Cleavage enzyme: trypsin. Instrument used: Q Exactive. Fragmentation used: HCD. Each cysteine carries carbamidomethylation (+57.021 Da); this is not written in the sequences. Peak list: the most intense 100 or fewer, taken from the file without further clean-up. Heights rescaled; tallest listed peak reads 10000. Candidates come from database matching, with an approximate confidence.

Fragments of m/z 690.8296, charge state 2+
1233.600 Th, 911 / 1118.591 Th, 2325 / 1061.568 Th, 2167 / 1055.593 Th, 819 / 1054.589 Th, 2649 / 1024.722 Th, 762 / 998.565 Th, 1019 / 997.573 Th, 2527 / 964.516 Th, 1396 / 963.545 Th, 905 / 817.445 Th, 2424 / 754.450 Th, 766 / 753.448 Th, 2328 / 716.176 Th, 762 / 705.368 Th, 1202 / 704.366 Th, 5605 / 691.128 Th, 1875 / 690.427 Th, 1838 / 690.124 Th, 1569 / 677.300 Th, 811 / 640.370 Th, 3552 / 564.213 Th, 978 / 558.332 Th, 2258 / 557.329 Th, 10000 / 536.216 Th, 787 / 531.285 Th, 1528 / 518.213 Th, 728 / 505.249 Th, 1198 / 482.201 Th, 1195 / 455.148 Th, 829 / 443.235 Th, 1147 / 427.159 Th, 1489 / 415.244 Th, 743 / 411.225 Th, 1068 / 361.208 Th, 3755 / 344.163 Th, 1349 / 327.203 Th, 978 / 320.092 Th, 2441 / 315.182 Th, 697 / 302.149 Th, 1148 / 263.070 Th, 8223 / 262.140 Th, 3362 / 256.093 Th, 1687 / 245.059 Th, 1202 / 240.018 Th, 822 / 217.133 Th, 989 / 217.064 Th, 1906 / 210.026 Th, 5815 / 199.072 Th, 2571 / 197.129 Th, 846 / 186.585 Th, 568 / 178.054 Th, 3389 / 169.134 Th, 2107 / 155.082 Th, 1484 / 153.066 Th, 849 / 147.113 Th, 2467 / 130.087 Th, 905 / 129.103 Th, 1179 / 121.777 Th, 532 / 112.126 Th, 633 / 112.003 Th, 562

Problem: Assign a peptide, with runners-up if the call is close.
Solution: M(ox)DGPFIM(ox)PVVDK
Match confidence: confident

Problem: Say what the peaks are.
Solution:
| m/z | ion |
|---|---|
| 129.103 | y1-H2O |
| 130.087 | y1-NH3 |
| 147.113 | y1 |
| 155.082 | internal-GP |
| 169.134 | internal-PV-CO |
| 197.129 | internal-PV |
| 199.072 | b2-CH4SO |
| 245.059 | b2-H2O |
| 256.093 | b3-CH4SO |
| 262.140 | y2 |
| 263.070 | b2 |
| 302.149 | internal-GPF |
| 320.092 | b3 |
| 344.163 | internal-M(ox)PV |
| 361.208 | y3 |
| 411.225 | internal-PVVD |
| 443.235 | internal-M(ox)PVV |
| 505.249 | internal-PFIM(ox) |
| 531.285 | y9++ |
| 536.216 | a5 |
| 557.329 | y5 |
| 558.332 | y5 iso1 |
| 564.213 | b5 |
| 640.370 | y6-CH4SO |
| 677.300 | b6 |
| 704.366 | y6 |
| 705.368 | y6 iso1 |
| 753.448 | y7-CH4SO |
| 754.450 | y7-CH4SO iso1 |
| 817.445 | y7 |
| 964.516 | y8 |
| 997.573 | y9-CH4SO |
| 1054.589 | y10-CH4SO |
| 1055.593 | y10-CH4SO iso1 |
| 1061.568 | y9 |
| 1118.591 | y10 |

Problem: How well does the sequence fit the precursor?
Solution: Theoretical m/z = 690.8305, thus error = -1.3 ppm.